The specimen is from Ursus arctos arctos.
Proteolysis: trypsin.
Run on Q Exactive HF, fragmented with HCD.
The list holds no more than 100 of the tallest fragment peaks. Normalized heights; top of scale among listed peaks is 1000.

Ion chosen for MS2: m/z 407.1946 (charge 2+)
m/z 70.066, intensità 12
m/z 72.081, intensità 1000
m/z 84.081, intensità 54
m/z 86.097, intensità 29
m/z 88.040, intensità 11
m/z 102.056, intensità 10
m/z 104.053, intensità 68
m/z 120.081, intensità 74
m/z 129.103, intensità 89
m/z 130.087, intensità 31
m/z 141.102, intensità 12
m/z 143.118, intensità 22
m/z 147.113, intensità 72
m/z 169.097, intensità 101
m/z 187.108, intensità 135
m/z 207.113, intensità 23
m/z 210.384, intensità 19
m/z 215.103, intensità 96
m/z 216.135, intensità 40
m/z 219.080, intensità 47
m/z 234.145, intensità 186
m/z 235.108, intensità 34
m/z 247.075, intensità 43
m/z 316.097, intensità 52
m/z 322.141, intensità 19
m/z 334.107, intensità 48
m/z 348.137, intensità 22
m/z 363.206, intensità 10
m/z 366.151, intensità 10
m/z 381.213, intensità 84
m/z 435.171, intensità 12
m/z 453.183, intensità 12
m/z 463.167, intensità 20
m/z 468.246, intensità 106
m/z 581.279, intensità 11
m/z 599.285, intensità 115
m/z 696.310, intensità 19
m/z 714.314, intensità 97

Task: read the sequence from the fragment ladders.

Precursor at m/z 407.1946 and 2+, hence neutral mass 812.375 Da.

y fragments, read from the C-terminus, starting with one water and one proton (19.018):
y1 147.113: +128.095 = K
y2 234.145: +87.032 = S
y3 381.213: +147.068 = F
y4 468.246: +87.033 = S
y5 599.285: +131.039 = M
y6 714.314: +115.029 = D
Beyond the last y ion, up to the whole peptide (MH+): 99.07 = V

Result: VDMSFSK, 812.374 Da (calculated).

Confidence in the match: confident
What each peak is: imm. V 72.081, imm. K-NH3 84.081, imm. D 88.040, imm. M 104.053, imm. F 120.081, y1-H2O 129.103, y1-NH3 130.087, y1 147.113, a2 187.108, int(SF-CO) 207.113, b2 215.103, y2-H2O 216.135, int(MS) 219.080, y2 234.145, int(SF) 235.108, int(DM) 247.075, int(DMS-H2O) 316.097, int(SFS) 322.141, int(DMS) 334.107, int(MSF-H2O) 348.137, y3-H2O 363.206, int(MSF) 366.151, y3 381.213, int(MSFS) 453.183, y4 468.246, y5-H2O 581.279, y5 599.285, y6-H2O 696.310, y6 714.314